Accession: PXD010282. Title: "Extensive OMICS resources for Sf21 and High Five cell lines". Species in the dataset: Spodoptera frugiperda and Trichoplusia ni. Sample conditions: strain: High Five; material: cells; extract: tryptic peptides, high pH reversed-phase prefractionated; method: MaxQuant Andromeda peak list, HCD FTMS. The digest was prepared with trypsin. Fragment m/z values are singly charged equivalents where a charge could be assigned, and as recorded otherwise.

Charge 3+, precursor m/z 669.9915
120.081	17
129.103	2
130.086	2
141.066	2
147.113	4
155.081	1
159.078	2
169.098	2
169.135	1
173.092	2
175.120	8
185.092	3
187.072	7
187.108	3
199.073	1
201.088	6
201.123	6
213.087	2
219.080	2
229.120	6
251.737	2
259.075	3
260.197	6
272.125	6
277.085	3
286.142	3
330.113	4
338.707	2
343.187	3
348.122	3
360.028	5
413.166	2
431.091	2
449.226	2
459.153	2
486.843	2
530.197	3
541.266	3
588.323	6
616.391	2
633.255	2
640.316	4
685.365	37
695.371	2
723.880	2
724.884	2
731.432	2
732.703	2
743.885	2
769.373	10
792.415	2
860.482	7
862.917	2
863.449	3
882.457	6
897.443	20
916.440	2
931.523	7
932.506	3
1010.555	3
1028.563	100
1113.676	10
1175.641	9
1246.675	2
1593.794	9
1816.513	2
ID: ADVEM(ox)AEAFPAEDKVELK, 99%
Molecular formula: C87H138N20O32S; Share of listed intensity explained: 61%; Bond coverage: 13 of 17; Source protein: Uncharacterized protein LOC113501910 isoform X1 (LOC113501910, A0A7E5WED3); Organism: Trichoplusia ni; Neutral mass: 2006.953 Da; Order not shown by the fragments: A1-D2, D13-E16
Interpreted peaks: y9 = 1028.563, F immonium = 120.081, y10 = 1175.641, y14 = 1593.794, y7 = 860.482, y8 = 931.523, b2 = 187.072, y10++ = 588.323, int(VE) = 229.120, y2 = 260.197, int(AEA) = 272.125, int(AE) = 201.088, int(VE-CO) = 201.123, y1 = 147.113, int(EM(ox)A-H2O) = 330.113, int(EM(ox)-H2O) = 259.075, int(EM(ox)) = 277.085, int(PAEDK) = 541.266, y9-H2O = 1010.555, int(EM(ox)A) = 348.122, b3 = 286.142, y1-H2O = 129.103, int(PAED) = 413.166, y6 = 731.432, int(PA) = 169.098, y11 = 1246.675, b6 = 633.255, y13++ = 723.880, a2 = 159.078, y1-NH3 = 130.086, int(M(ox)A) = 219.080, int(AE-CO) = 173.092